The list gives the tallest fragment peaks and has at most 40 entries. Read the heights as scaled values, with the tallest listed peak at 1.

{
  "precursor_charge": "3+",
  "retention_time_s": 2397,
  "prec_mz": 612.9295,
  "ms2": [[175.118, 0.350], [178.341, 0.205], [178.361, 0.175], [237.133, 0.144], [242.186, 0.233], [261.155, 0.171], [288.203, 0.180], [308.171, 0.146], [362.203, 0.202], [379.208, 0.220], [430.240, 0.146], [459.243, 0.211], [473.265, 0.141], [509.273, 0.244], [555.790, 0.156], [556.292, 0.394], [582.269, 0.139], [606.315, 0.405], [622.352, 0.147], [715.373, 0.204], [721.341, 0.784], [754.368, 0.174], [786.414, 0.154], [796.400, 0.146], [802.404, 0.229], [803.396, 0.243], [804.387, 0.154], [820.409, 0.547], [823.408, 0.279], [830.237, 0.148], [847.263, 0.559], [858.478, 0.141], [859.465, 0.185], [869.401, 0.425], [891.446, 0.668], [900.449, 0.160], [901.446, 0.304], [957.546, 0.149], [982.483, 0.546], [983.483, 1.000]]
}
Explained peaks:
ion	m/z
y1 +R	175.118
y3 +FH	459.243
y4 +F	606.315
y5 +D	721.341
y6 +V	820.409
y7 +A	891.446
b7	847.263
y6-H2O	802.404
b7-NH3	830.237
Proposed peptide: (cam)-C(cam)NNDNGDVAVDFFHR (0.60)

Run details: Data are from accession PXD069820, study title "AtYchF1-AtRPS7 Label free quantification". Sample: Arabidopsis thaliana. Total protein from 11-day-old whole seedlings, chloroform-methanol precipitation, urea lysis, DTT/iodoacetamide, overnight tryptic digestion, C18 desalting; label-free LC-MS/MS on an Orbitrap Fusion Lumos. The sample: material: whole seedlings; time: 11 days old. The proteins underwent trypsin digestion. Note that the data were acquired on Orbitrap Fusion Lumos with HCD fragmentation.